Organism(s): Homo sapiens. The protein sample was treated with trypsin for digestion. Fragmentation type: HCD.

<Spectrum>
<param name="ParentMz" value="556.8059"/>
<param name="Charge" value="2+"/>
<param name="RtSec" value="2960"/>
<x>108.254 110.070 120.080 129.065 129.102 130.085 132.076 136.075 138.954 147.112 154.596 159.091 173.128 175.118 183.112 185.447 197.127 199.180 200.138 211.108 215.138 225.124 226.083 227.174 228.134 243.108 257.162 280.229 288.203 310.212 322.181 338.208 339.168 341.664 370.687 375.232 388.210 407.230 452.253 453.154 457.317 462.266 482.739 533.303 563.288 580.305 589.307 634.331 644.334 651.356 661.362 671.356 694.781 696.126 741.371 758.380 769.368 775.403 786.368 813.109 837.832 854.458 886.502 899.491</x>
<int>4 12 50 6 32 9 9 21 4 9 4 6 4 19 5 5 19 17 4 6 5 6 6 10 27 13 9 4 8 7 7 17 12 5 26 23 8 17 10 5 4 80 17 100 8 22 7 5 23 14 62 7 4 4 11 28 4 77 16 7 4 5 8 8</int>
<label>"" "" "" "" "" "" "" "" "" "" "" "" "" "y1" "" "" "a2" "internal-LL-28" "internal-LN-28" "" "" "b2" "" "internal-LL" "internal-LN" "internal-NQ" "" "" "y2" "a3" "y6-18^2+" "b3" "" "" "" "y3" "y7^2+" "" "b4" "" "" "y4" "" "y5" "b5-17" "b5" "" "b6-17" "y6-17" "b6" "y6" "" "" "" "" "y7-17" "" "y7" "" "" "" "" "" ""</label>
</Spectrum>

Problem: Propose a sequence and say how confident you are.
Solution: [Gln->pyro-Glu]-QLLNQASSLR - 0.99

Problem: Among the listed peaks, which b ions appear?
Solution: b2, b3, b4, b5 and b6.

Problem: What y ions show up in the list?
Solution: y1, y2, y3, y4, y5, y6 and y7.

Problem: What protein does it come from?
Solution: Syncytin-2 (ERVFRD-1, P60508), residues 454 to 463.